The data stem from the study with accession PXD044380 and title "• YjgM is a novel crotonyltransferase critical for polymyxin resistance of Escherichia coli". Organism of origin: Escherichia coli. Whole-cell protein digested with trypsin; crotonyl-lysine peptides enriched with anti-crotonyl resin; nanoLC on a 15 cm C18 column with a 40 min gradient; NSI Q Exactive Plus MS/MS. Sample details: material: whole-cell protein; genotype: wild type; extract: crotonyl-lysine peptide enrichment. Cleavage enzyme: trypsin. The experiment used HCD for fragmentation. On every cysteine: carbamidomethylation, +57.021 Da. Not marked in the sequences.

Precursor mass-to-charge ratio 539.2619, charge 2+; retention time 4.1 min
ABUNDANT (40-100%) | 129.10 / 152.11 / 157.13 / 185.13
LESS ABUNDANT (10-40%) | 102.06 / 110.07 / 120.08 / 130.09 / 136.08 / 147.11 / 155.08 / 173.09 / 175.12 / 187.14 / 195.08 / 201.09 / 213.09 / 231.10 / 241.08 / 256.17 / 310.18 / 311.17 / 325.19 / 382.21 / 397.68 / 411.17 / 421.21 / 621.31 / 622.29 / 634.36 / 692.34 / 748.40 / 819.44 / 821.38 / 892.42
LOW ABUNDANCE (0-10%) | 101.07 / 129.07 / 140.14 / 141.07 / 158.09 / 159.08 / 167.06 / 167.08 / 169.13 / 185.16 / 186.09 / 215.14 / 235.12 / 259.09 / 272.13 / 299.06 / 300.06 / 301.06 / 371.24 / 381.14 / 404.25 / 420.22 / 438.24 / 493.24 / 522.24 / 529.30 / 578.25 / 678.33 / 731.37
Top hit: EEANK[+68.0262]QYK
Certainty: 99%
Molecular formula: C47H72N12O17
Calculated monoisotopic mass: 1076.5138 Da
Error: -4.3 ppm
Share of listed intensity explained: 33%
Bond coverage: 6 of 7
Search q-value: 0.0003
Residues the ladder does not order: none
Identified fragments:
- y1-18, 129.10
- y1, 147.11
- y6, 819.44
- a2, 231.10
- y1-17, 130.09
- y4, 634.36
- b2-18, 241.08
- y2, 310.18
- a1, 102.06
- y5, 748.40
- imm Y, 136.08
- int(ANK[+68.0262]), 382.21
- y3-17, 421.21
- b5-18, 622.29
- y3, 438.24
- imm Q, 101.07
- y3-18, 420.22
- b2, 259.09
- y5-17, 731.37